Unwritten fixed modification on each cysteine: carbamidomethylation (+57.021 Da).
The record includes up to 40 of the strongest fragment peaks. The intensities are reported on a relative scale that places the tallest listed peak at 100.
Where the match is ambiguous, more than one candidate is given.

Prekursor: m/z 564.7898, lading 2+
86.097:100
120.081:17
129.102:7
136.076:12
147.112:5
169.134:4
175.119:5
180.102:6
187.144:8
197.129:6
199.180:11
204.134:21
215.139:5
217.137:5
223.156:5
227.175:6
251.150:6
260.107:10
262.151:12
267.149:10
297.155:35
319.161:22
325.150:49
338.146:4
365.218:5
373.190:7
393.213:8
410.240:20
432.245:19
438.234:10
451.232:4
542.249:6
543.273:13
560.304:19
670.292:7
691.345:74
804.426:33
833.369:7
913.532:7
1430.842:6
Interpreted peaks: imm(L/I) = 86.10, y1-H2O = 129.10, y1 = 147.11, int LL-CO = 199.18, y2 = 204.13, int LL = 227.18, int MQ = 260.11, a4 = 297.16, y3 = 319.16, b4 = 325.15, int LMQ = 373.19, a5 = 410.24, y4 = 432.25, b5 = 438.23, y5-NH3 = 543.27, y5 = 560.30, y6 = 691.35, y7 = 804.43
Best match: D[Dehydrated]GGLLMQLDGK
Est. probability: 0.85
Close rivals: none close
Molecular formula: C48H81N13O16S
Precursor mass error: +0.5 ppm
Backbone bonds with an ion: 7 of 10
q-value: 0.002
Observed mass: 1127.565 Da

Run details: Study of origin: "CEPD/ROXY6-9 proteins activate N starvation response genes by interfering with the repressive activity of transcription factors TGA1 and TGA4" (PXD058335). Biological source: Arabidopsis thaliana. The sample: strain: Col-0; material: root; treatment: biotin 150 µM, 1 h; extract: streptavidin pull-down of biotinylated proteins. Protease: trypsin. The mass spectrometer was Q Exactive HF. Peaks come from MaxQuant's processed lists, in which most multiply charged fragments are given as 1+.